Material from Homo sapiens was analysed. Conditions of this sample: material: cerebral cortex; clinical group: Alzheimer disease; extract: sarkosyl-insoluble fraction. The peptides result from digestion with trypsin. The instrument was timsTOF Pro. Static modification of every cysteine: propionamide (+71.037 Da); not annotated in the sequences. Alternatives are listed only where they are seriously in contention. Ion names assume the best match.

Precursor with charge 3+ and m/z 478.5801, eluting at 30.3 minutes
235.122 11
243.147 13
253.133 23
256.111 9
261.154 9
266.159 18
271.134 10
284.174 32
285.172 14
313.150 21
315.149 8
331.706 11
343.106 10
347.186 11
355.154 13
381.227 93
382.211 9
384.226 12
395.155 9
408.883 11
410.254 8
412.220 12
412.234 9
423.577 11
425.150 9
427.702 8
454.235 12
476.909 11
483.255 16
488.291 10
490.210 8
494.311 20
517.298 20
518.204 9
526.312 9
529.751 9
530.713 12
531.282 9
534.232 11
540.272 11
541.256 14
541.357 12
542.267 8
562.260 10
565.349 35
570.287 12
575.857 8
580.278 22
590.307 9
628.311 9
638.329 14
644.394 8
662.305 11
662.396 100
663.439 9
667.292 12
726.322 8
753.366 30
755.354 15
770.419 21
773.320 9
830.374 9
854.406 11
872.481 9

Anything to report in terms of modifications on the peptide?
No, none to report.

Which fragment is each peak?
284.174 = y2 +HK | 381.227 = y3 +P | 494.311 = y4 +L | 565.349 = y5 +A | 662.396 = y6 +P | 331.706 = y6 2+ | 313.150 = b4 | 412.220 = b5 +V | 541.256 = b6 +E | 580.278 = b7-H2O | 384.226 = a5 | 454.235 = internal-PAGVE

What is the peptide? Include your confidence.
SPAGVEGCPALPHK, 99%